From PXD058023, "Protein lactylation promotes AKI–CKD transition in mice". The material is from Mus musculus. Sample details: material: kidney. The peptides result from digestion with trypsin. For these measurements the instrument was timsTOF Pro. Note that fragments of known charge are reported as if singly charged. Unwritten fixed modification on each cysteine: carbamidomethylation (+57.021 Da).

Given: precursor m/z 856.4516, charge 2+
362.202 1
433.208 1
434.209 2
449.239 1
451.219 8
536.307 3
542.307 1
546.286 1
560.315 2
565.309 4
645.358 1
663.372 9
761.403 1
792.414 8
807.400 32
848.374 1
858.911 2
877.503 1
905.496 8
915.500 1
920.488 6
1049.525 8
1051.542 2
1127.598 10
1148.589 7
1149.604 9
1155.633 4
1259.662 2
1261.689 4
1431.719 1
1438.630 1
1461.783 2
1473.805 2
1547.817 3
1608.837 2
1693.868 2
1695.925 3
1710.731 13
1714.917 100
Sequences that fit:
- YSK[+72.0211]IVEIPFNSTNK (highly likely, 90%)
Theoretical neutral mass: 1710.8829 Da; Bond coverage: 9 of 13; Protein's organism: Mus musculus; Residues the ladder does not order: Y1-S2, P8-F9, T12-K14
Fragment ions:
mz,ion
362.20,y3
433.21,b3-H2O
449.24,y4
451.22,b3
546.29,b4-H2O
645.36,b5-H2O
663.37,b5
792.41,b6
807.40,y7
877.50,a7
905.50,b7
920.49,y8
1049.53,y9
1148.59,y10
1149.60,b9
1261.69,y11
1461.78,y12